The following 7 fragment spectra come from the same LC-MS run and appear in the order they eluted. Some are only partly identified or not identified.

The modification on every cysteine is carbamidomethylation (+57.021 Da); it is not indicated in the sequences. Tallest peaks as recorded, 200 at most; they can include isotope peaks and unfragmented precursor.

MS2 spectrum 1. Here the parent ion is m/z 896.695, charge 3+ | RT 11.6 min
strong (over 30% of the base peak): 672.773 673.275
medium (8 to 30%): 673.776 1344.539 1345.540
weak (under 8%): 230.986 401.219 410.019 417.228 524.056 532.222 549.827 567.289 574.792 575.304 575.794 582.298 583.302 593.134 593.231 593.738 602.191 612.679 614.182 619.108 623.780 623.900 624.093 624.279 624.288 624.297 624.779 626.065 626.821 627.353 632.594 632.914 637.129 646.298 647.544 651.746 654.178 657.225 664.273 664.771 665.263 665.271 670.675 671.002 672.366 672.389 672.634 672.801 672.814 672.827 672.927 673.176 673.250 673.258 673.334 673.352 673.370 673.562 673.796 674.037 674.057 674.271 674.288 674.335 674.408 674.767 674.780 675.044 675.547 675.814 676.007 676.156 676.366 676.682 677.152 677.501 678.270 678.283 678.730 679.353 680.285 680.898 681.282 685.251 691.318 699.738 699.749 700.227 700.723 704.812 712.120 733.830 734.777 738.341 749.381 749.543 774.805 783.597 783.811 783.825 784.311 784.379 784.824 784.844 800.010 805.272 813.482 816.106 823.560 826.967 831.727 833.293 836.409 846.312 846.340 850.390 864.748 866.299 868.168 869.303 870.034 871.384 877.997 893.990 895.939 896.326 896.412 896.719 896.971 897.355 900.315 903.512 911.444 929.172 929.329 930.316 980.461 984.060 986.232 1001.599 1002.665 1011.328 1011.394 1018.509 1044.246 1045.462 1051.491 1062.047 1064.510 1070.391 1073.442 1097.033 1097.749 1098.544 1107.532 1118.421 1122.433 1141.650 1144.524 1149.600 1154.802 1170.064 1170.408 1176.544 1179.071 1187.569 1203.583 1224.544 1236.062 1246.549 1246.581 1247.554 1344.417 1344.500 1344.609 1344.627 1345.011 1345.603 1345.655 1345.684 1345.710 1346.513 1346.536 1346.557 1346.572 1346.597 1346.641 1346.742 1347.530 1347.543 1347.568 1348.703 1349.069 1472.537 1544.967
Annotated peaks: -
Plausible peptides: not identified

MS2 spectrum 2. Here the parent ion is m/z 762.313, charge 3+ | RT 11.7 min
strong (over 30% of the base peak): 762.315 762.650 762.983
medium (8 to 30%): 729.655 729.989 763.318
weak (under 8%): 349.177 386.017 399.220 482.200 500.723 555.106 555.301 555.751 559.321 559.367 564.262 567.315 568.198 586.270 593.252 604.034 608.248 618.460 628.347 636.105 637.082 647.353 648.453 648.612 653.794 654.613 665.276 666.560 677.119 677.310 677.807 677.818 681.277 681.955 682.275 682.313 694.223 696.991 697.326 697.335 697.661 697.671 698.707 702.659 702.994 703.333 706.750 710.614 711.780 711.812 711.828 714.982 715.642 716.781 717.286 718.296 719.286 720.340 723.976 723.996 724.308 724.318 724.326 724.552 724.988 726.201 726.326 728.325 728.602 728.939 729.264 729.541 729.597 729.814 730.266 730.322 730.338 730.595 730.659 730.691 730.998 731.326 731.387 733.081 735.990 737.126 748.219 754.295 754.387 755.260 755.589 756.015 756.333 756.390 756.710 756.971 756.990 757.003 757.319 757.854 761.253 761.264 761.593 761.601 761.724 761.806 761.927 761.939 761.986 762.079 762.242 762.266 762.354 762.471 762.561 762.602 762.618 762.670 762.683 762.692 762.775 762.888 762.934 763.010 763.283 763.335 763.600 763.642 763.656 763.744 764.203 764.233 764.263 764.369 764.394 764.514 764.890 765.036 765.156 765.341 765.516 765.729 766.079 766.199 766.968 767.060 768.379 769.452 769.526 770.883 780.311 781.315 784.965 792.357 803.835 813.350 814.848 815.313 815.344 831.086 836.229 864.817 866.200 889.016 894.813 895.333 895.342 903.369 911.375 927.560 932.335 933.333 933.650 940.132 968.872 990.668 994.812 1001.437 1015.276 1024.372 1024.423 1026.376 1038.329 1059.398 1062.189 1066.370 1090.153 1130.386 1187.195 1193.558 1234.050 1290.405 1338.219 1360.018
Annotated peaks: 349.177 y3+, 500.723 y8++, 555.751 y9-H2O++, 559.321 y5+, 593.252 y10++, 628.347 y6-H3PO4+, 677.310 y12++, 677.807 y12++ M+1, 677.818 y12++ M+1, 681.277 y17+++, 711.780 b12++, 711.812 y13-H3PO4++, 723.976 y18+++, 724.308 y18+++ M+1, 726.326 y6+, 729.655 parent-H3PO4+++, 729.989 parent-H3PO4+++ M+1, 730.322 parent-H3PO4+++ M+2, 730.659 parent-H3PO4+++ M+3, 762.315 parent+++, 765.341 b6+, 780.311 b13++, 894.813 y15++, 932.335 b7+, 933.333 b7+ M+1, 968.872 b16++
Plausible peptides: {"DKPRS(+79.97)TS(+79.97)PAGQHHS(+79.97)PISSR": 0.20, "DKPRST(+79.97)S(+79.97)PAGQHHS(+79.97)PISSR": 0.05}

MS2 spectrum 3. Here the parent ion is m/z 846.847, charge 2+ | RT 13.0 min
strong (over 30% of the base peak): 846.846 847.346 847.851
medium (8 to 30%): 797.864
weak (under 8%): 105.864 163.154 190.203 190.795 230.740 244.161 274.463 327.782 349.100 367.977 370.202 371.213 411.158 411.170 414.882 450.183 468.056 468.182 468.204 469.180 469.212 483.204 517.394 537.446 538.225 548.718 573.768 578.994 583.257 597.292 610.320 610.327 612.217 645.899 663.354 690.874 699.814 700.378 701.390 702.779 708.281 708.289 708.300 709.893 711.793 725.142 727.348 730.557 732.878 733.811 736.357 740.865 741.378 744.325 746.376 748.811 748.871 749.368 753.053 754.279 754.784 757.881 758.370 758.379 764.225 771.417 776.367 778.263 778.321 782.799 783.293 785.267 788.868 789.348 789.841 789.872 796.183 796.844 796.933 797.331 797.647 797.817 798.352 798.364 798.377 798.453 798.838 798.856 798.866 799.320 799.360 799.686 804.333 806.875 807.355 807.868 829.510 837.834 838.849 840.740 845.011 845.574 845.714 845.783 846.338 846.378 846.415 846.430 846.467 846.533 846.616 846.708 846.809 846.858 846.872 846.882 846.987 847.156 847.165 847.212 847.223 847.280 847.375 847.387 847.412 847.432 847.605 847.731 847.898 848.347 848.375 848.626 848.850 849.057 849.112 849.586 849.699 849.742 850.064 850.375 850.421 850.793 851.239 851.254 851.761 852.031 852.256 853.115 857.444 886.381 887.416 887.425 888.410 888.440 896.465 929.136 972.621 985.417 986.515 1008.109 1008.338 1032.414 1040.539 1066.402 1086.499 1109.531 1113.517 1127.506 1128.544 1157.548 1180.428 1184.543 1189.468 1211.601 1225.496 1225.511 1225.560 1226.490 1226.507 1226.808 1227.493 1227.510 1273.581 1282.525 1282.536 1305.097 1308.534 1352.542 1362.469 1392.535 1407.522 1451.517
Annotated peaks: 370.202 b4-H3PO4+, 411.170 y3+, 450.183 b4-H2O+, 468.182 b4+, 610.320 y6-H3PO4+, 708.300 y6+, 733.811 y13-H3PO4++, 754.279 y12++, 754.784 y12++ M+1, 782.799 y13++, 797.864 parent-H3PO4++, 798.364 parent-H3PO4++ M+1, 837.834 parent-H2O++, 846.846 parent++, 887.416 b8-H3PO4+, 1113.517 b10-H3PO4+, 1127.506 y10-H3PO4+, 1184.543 b11-H3PO4+, 1225.496 y10+, 1226.490 y10+ M+1, 1227.493 y10+ M+2, 1282.525 b11+, 1308.534 y11-H3PO4+
Plausible peptides: {"KGTT(+79.97)PPRS(+79.97)PEAS(+79.97)PK": 0.55}

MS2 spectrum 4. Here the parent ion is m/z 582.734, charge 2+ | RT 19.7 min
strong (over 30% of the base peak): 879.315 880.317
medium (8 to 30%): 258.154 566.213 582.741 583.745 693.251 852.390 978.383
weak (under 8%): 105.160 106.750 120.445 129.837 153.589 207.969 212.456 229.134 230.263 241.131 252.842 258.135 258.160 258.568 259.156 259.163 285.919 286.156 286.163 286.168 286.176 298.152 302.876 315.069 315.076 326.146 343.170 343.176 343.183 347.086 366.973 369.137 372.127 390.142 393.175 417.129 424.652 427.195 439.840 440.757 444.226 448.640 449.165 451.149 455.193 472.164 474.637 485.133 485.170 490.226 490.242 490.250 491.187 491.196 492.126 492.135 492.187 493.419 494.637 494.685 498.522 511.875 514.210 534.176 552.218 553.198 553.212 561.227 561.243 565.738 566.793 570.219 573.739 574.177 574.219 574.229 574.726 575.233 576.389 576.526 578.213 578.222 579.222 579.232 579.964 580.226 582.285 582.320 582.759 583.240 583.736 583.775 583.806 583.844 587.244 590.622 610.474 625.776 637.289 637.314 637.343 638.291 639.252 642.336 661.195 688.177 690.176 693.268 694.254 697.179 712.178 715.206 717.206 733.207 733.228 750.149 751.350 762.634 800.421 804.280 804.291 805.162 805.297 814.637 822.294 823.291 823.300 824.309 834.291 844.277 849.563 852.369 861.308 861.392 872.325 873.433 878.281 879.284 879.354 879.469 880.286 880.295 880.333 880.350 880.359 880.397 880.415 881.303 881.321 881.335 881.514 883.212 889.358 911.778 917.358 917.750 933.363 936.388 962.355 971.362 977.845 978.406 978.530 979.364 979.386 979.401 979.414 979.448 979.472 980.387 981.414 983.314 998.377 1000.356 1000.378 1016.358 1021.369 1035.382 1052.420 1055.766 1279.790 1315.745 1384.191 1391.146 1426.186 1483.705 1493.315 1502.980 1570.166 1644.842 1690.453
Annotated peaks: 258.160 a2+, 259.163 a2+ M+1, 286.156 b2+, 343.176 b3+, 390.142 y2+, 491.187 y3+, 574.219 parent-NH3++, 574.726 parent-NH3++ M+1, 575.233 parent-NH3++ M+2, 578.222 y4+, 579.222 y4+ M+1, 580.226 y4+ M+2, 587.244 b5+, 693.251 y5+, 694.254 y5+ M+1, 804.280 y6-H2O+, 822.294 y6+, 823.291 y6+ M+1, 823.300 y6+ M+1, 861.308 y7-H2O+, 879.315 y7+, 978.383 y8+, 1000.356 b8-H2O+
Plausible peptides: {"WVGEDSTY(+79.97)K": 0.99}
Formula: C49H70N11O20P | Taxon: Homo sapiens | Specificity: one end was not made by the enzyme | Order not shown by the fragments: Y8-K9

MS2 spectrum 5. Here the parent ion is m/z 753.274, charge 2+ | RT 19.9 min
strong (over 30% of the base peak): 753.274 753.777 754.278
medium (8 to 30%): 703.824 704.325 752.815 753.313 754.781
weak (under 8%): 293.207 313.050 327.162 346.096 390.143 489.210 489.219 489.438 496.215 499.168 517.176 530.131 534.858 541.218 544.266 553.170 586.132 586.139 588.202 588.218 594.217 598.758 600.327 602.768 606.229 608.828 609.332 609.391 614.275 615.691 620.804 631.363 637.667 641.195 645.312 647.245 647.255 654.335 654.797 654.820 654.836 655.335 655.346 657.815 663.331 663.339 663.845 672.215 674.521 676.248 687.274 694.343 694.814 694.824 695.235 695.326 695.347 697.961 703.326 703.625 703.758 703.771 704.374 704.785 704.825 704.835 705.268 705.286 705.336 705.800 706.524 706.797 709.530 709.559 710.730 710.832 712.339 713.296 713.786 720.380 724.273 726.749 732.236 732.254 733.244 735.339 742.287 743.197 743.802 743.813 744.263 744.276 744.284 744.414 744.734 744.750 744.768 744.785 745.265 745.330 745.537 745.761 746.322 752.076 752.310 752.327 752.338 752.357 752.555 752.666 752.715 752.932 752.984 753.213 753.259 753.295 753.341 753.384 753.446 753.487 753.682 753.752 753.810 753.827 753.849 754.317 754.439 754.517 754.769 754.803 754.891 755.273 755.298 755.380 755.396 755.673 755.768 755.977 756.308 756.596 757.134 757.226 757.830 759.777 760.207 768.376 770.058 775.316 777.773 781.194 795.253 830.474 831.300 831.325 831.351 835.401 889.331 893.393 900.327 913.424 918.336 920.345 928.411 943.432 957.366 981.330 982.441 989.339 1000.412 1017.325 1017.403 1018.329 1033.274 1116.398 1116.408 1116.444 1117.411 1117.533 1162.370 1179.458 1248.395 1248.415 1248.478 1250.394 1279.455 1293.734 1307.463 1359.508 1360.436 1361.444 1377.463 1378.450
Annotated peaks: 327.162 b3-H2O+, 390.143 y2+, 489.210 y3+, 586.132 int(Y(+79.97)VY(+79.97)), 588.202 b4+, 615.691 y8-H2O++, 732.236 y4+, 733.244 y4+ M+1, 744.263 parent-H2O++, 744.750 parent-NH3++, 753.274 parent++, 831.300 y5+, 900.327 y6-H2O+, 918.336 y6+, 989.339 a7+, 1017.325 b7+, 1116.398 b8+, 1117.411 b8+ M+1, 1248.395 y8+
Plausible peptides: {"KESY(+79.97)SVY(+79.97)VY(+79.97)K": 0.85, "KES(+79.97)YSVY(+79.97)VY(+79.97)K": 0.10}
Formula: C60H91N12O27P3 | Order not shown by the fragments: K1-E2, S3-Y4, Y9-K10

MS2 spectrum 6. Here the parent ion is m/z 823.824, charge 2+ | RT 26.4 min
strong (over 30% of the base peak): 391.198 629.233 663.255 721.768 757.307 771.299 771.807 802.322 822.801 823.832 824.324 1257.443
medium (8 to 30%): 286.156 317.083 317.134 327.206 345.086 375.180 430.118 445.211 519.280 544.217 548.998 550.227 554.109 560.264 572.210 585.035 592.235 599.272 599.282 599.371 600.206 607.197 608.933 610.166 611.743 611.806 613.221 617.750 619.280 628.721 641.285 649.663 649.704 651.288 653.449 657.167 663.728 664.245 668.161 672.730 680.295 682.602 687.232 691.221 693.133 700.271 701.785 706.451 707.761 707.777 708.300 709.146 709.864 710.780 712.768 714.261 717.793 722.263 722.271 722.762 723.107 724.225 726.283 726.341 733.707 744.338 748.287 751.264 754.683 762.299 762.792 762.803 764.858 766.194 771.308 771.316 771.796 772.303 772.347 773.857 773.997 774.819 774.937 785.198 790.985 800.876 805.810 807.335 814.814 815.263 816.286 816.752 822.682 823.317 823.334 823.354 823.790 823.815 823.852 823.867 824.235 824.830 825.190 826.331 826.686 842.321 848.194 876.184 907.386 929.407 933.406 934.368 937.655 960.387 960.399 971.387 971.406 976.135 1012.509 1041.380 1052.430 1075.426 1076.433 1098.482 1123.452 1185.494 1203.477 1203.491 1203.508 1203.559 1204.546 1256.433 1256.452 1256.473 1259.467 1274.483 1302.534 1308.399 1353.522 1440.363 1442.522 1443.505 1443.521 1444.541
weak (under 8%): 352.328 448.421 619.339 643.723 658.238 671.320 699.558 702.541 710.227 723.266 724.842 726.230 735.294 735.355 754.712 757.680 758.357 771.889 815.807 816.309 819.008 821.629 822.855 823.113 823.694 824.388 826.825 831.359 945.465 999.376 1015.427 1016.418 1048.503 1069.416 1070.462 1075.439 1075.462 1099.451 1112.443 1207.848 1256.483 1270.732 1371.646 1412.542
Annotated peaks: 345.086 b2+, 391.198 y3+, 544.217 a4+, 572.210 b4+, 628.721 b10++, 687.232 b5+, 712.768 b11-H2O++, 721.768 b11++, 722.263 b11++ M+1, 722.271 b11++ M+1, 722.762 b11++ M+2, 723.266 b11++ M+3, 744.338 y6+, 762.299 b12-H2O++, 762.803 b12-H2O++ M+1, 771.299 b12++, 771.796 b12++ M+1, 772.303 b12++ M+2, 774.819 parent-H3PO4++, 814.814 parent-H2O++, 816.286 b6+, 823.815 parent++, 831.359 y7+, 960.399 y8+, 1075.426 y9+, 1076.433 y9+ M+1, 1185.494 y10-H2O+, 1203.508 y10+, 1256.452 b10+, 1302.534 y11+, 1442.522 b11+, 1443.521 b11+ M+1
Plausible peptides: {"Y(+79.97)TVQDESHSEWVS": 0.70, "YT(+79.97)VQDESHSEWVS": 0.30}
Taxon: Homo sapiens

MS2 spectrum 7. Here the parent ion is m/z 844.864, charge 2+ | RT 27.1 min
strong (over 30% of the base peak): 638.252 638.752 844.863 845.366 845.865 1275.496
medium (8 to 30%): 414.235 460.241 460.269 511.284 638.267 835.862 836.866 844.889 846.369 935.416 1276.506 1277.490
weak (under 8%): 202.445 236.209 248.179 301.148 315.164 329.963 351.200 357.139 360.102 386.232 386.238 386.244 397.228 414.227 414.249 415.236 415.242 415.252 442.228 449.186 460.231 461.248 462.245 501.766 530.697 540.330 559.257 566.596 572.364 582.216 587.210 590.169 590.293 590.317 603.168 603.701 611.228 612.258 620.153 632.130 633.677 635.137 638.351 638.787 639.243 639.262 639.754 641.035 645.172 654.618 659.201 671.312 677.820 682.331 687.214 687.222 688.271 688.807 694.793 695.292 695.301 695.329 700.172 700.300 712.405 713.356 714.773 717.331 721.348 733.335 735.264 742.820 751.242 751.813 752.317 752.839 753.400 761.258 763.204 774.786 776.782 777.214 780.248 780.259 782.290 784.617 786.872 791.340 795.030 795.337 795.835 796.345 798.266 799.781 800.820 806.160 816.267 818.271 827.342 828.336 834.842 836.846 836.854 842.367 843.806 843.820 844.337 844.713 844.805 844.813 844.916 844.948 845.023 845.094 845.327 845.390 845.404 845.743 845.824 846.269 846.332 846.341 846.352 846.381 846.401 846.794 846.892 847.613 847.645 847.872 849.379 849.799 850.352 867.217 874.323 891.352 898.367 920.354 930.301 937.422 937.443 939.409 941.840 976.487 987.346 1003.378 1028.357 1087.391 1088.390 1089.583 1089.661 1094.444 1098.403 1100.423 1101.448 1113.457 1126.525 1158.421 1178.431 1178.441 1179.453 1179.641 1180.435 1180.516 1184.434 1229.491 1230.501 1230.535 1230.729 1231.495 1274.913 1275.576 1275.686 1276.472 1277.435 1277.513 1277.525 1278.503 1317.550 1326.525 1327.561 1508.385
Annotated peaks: 301.148 b3+, 315.164 int(SNL), 386.238 a4+, 414.235 b4+, 415.236 b4+ M+1, 415.242 b4+ M+1, 442.228 y4-H2O+, 460.241 y4+, 461.248 y4+ M+1, 511.284 b5+, 590.169 int(Y(+79.97)SMQ), 638.252 y10++, 638.752 y10++ M+1, 687.222 int(PY(+79.97)SMQ), 694.793 y11++, 695.292 y11++ M+1, 695.301 y11++ M+1, 751.813 y12++, 752.317 y12++ M+1, 795.337 y13++, 795.835 y13++ M+1, 816.267 int(PY(+79.97)SMQE), 835.862 parent-H2O++, 844.863 parent++, 935.416 y8+, 1178.441 y9+, 1179.453 y9+ M+1, 1229.491 b10+, 1230.501 b10+ M+1, 1275.496 y10+
Plausible peptides: {"VSNLPY(+79.97)SMQEPDTK": 0.99}
Formula: C69H110N17O28PS | Taxon: Homo sapiens | Specificity: one end was not made by the enzyme | Order not shown by the fragments: S7-E10, P11-K14

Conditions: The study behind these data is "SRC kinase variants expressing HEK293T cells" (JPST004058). Sample source (organism): Homo sapiens. Conditions of this sample: strain: HEK293T; material: cell lysate; extract: TiO2 phosphopeptide enrichment. The peptides result from digestion with trypsin.